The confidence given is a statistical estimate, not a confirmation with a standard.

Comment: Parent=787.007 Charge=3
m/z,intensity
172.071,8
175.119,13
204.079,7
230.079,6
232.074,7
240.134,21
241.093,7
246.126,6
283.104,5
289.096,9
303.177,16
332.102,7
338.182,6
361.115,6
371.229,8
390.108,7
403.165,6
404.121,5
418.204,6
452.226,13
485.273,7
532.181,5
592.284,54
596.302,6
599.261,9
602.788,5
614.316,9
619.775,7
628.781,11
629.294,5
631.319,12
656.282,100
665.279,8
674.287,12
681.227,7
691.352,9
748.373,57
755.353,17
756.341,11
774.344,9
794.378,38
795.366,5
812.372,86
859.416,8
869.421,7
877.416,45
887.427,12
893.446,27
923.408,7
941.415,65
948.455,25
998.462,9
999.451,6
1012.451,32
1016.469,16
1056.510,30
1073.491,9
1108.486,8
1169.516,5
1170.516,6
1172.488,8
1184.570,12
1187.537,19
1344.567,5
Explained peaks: 175.119 [y1+] | 338.182 [y2+] | 452.226 [y3+] | 599.261 [y4+] | 656.282 [y5+] | 755.353 [y6+] | 812.372 [y7+] | 941.415 [y8+] | 1012.451 [y9+] | 1172.488 [y10+] | 371.229 [b3+] | 485.273 [b4+] | 614.316 [b5+] | 774.344 [b6+] | 887.427 [b7+] | 1016.469 [b8+] | 1073.491 [b9+] | 1187.537 [b10+] | 674.287 [b11++] | 592.284 [y5-CH4SO+] | 691.352 [y6-CH4SO+] | 748.373 [y7-CH4SO+] | 877.416 [y8-CH4SO+] | 923.408 [y8-H2O+] | 948.455 [y9-CH4SO+] | 1108.486 [y10-CH4SO+] | 240.134 [b2-H2O+] | 596.302 [b5-H2O+] | 756.341 [b6-H2O+] | 869.421 [b7-H2O+] | 998.462 [b8-H2O+] | 999.451 [b8-NH3+] | 1169.516 [b10-H2O+] | 1170.516 [b10-NH3+] | 665.279 [b11-H2O++] | 172.071 [GN internal] | 204.079 [C(+57.02)A-CO internal] | 232.074 [C(+57.02)A internal] | 332.102 [GNC(+57.02) internal] | 361.115 [C(+57.02)AE internal] | 403.165 [EC(+57.02)L internal] | 404.121 [NEC(+57.02) internal]
Likeliest peptide: EKLNEC(+57.02)LEGNC(+57.02)AEGVGM(+15.99)NYR
Estimated confidence: 99%
Modified residues: carbamidomethylation on C6, carbamidomethylation on C11 and oxidation on M17; Elemental formula: C94H151N29O36S3; Calculated monoisotopic mass: 2358.0039 Da; Intensity explained: 77%; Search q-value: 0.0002; From protein: Prothrombin (F2, P00735); Location: 99-118; Species: Bos taurus; Neutral mass: 2357.999 Da

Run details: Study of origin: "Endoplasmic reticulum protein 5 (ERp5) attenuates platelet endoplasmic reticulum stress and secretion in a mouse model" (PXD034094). The sample comes from Mus musculus. Washed mouse platelets stimulated with thrombin (0.5 U/ml, 5 min); releasate and pellet lysed in SDC, reduced, alkylated, trypsin-digested, StageTip cleanup; nanoLC C18 50 cm, 70 min gradient, Orbitrap DDA top-20 HCD. Recorded for this sample: genotype: wild type; material: platelet releasate; treatment: thrombin 0.5 U/ml; time: 5 min; sex: male. The proteins underwent trypsin digestion. MS/MS on Q Exactive HF, fragmentation by HCD.